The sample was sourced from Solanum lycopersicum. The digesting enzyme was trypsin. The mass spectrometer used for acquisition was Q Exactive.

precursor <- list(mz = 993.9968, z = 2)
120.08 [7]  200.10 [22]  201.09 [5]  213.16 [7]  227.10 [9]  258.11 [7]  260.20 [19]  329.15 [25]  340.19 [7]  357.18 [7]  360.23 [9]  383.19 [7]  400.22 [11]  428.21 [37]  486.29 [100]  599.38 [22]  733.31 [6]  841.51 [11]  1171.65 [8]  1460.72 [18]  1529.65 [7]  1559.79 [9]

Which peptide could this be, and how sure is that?
AGAEVVEC[Carbamidomethyl]AC[Carbamidomethyl]VIEIPELK (confident, 99%)

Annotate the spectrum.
{"486.29": "y4", "428.21": "b5", "329.15": "b4", "599.38": "y5", "200.10": "b3", "260.20": "y2", "1460.72": "y12", "841.51": "y7", "400.22": "a5", "1559.79": "y13", "227.10": "internal-PE", "1171.65": "y10", "258.11": "internal-GAE", "340.19": "internal-EIP", "213.16": "internal-VI", "357.18": "internal-GAEV", "201.09": "internal-AE"}

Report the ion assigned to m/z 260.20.
m/z 260.20: y2, the last 2 residues (LK), charge 1+.

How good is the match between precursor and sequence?
That is an error of -0.6 ppm, since the calculated m/z is 993.9974.

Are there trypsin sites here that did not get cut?
No site was missed.